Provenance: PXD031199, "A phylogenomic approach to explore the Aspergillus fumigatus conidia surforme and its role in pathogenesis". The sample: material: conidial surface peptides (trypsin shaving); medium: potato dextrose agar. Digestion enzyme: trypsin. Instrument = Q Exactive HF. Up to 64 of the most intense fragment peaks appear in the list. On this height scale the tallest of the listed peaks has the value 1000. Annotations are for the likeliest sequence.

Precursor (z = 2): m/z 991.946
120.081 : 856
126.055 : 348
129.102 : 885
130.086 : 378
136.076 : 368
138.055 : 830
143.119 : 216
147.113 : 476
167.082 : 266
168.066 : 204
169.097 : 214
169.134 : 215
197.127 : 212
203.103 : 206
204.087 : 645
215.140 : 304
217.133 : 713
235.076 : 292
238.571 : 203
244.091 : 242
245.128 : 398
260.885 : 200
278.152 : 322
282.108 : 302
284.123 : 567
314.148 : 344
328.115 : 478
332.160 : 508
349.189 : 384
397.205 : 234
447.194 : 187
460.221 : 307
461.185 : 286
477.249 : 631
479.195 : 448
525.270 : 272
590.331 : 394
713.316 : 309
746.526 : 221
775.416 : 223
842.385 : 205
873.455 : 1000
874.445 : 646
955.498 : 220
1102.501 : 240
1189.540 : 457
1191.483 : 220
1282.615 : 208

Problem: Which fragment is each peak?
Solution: imm F at 120.081, y1-H2O at 129.102, y1-NH3 at 130.086, y1 at 147.113, y2 at 278.152, b3-H2O at 282.108, internal-DPA at 284.123, y3-NH3 at 332.160, y3 at 349.189, internal-PADI at 397.205, b4 at 447.194, y4-NH3 at 460.221, y4 at 477.249, internal-PFSM[+15.9949] at 479.195, y5 at 590.331, y15²⁺ at 842.385, y8 at 873.455, y10 at 1102.501, y11 at 1189.540

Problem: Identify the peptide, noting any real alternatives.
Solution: DSPFSM[+15.9949]ISNDPADIQAMK
ID confidence: secure

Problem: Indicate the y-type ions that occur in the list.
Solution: y1, y2, y3, y4, y5, y8, y10, y11 and y15.

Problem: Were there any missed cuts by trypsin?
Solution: Zero.